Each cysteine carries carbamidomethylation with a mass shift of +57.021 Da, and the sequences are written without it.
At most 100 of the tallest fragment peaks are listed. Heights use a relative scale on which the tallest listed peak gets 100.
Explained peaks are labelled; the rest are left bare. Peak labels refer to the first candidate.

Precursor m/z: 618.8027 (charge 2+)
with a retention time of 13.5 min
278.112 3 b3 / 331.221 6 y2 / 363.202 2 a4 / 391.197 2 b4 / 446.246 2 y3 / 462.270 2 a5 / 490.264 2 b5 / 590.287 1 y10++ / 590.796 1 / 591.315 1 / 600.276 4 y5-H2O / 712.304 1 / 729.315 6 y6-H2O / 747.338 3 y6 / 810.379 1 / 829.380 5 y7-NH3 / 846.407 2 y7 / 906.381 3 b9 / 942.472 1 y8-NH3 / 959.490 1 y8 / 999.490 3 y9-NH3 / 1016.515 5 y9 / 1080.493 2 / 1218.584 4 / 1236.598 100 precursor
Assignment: GYGLVEGDDRR, near certain, 99%
Molecular formula: C51H81N17O19; Monoisotopic mass: 1235.5895 Da; Mass error: +1.1 ppm; Intensity explained: 93%; Cleavages seen: 7 of 10; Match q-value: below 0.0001; Precursor neutral mass: 1235.591 Da

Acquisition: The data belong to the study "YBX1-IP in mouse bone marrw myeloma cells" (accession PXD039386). The sample was taken from Mus musculus. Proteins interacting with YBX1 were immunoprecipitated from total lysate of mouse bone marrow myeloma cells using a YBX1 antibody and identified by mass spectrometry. The sample: material: bone marrow myeloma cells; treatment: immunoprecipitation with anti-YBX1 antibody; extract: YBX1 immunoprecipitate, in-gel trypsin digest. Digestion enzyme: trypsin. MS instrument: Q Exactive HF | fragmentation: CID.